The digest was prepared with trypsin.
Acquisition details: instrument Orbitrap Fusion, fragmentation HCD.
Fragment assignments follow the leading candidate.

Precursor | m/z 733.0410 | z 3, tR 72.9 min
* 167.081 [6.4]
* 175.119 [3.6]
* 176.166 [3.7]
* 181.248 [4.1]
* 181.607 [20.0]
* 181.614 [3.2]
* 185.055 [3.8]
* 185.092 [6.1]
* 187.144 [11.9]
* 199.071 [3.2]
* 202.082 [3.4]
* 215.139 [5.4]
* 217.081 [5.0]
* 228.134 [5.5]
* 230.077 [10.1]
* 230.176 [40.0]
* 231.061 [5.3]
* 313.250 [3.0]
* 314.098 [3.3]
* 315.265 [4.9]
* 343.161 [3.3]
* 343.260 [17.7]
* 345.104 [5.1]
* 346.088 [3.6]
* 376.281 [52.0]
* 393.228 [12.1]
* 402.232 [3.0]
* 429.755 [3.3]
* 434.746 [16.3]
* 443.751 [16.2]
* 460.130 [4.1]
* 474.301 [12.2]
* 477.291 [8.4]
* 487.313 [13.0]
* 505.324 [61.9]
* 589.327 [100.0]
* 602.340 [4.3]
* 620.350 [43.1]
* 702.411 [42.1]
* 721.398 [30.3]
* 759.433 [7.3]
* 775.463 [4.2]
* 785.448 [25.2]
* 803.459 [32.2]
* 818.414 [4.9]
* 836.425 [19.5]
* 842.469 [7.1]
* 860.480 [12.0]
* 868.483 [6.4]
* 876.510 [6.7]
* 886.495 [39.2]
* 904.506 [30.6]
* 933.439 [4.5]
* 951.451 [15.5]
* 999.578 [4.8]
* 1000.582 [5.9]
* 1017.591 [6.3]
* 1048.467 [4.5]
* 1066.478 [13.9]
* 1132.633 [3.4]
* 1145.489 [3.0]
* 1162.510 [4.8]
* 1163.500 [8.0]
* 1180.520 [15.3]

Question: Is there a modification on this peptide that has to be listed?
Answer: Reportable modification: yes; a TMT 6/10/11-plex tag on the N-terminus and a TMT 6/10/11-plex tag on K15.

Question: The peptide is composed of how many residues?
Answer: Length: 15 residues.

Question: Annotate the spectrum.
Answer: 376.28 -> y1 +K(tmt) | 505.32 -> y2 +E | 620.35 -> y3 +D | 721.40 -> y4 +T | 836.43 -> y5 +D | 951.45 -> y6 +D | 1066.48 -> y7 +D | 1180.52 -> y8 +N | 343.26 -> b1 +(tmt)-L | 474.30 -> b2 +M | 589.33 -> b3 +D | 702.41 -> b4 +L | 803.46 -> b5 +T | 904.51 -> b6 +T | 1017.59 -> b7 +L | 487.31 -> y2-H2O | 602.34 -> y3-H2O | 818.41 -> y5-H2O | 933.44 -> y6-H2O | 1048.47 -> y7-H2O | 1162.51 -> y8-H2O | 1163.50 -> y8-NH3 | 785.45 -> b5-H2O | 886.50 -> b6-H2O | 999.58 -> b7-H2O | 315.27 -> a1 | 775.46 -> a5 | 876.51 -> a6 | 187.14 -> LT-CO internal | 199.07 -> DT-H2O internal | 202.08 -> ND-CO internal | 215.14 -> LT internal | 217.08 -> DT internal | 228.13 -> LN internal | 230.08 -> ND internal | 231.06 -> DD internal | 343.16 -> LND internal | 345.10 -> NDD internal | 346.09 -> DDD internal | 1000.58 -> b7-H2O iso1

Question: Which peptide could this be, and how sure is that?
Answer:
1. (tmt)-LMDLTTLNDDDTDEK(tmt): 99%